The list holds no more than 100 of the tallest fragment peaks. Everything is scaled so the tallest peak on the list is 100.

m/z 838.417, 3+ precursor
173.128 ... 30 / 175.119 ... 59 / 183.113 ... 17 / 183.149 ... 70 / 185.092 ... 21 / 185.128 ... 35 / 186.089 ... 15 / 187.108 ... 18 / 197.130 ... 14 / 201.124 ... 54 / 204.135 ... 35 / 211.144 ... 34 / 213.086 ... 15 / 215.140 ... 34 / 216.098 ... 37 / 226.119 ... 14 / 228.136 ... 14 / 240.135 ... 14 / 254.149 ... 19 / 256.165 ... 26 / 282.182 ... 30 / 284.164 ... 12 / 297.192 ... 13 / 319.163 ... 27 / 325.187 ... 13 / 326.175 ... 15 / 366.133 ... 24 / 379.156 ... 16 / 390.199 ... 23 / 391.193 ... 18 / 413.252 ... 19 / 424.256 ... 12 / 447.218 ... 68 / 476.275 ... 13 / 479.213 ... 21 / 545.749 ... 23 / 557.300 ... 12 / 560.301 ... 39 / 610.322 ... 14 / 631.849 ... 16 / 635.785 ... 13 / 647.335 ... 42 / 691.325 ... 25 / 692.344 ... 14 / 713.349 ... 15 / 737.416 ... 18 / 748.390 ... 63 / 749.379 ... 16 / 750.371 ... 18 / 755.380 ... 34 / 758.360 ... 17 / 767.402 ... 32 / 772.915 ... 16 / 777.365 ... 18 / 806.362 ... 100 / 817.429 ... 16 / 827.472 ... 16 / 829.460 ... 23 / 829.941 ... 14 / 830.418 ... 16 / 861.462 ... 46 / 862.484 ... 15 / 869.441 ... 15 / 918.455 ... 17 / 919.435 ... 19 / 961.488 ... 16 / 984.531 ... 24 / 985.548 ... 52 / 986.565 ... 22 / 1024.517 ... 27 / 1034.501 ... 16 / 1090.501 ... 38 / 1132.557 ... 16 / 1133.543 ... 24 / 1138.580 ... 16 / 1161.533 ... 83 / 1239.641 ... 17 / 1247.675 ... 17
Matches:
  VFAHTAQYDGAITNYLTSLGADK[Carbamidomethyl]: 0.75
  something unlisted: 0.25
Measured neutral mass: 2512.229 Da
What each peak is: 204.135: y1 +K[Carbamidomethyl]; 319.163: y2 +D; 390.199: y3 +A; 447.218: y4 +G; 560.301: y5 +L; 647.335: y6 +S; 748.390: y7 +T; 861.462: y8 +L; 1024.517: y9 +Y; 1138.580: y10 +N; 1239.641: y11 +T; 755.380: b7; 918.455: b8 +Y; 1090.501: b10 +DG; 545.749: b10^2+; 1161.533: b11 +A; 187.108: y1-17; 1133.543: a11

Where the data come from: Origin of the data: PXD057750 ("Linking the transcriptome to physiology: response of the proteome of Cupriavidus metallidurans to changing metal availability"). The sample derives from Cupriavidus metallidurans CH34. Sample details: medium: Tris-buffered mineral salt medium with sodium gluconate. The peptides result from digestion with trypsin. Recorded with HCD fragmentation (instrument: Orbitrap Exploris 480).